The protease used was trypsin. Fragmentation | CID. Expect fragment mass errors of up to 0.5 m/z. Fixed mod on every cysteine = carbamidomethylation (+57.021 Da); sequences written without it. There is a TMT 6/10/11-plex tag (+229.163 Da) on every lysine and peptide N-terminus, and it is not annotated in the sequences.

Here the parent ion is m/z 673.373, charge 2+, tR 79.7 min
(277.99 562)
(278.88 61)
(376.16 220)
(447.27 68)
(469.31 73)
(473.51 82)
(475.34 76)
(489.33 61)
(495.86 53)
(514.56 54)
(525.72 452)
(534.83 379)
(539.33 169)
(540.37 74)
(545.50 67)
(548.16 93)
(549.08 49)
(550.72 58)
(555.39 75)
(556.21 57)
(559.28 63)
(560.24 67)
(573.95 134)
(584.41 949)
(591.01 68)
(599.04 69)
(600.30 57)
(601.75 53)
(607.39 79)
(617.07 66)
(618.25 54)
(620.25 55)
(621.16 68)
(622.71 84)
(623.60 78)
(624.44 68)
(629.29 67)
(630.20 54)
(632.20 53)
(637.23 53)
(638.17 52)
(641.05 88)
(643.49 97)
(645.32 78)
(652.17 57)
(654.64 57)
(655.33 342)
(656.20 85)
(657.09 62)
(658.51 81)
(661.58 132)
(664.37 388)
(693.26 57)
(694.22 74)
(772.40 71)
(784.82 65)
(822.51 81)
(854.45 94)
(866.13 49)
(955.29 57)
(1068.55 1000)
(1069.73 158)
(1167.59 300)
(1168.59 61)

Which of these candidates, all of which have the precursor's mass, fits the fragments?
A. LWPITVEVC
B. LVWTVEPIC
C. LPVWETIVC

Option C.

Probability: 98%
Ion assignments:
277.99,y2
621.16,y5
539.33,b3
854.45,b5
1068.55,b7
1167.59,b8
664.37,precursor-18^2+
540.37,b3 isotope
1069.73,b7 isotope
1168.59,b8 isotope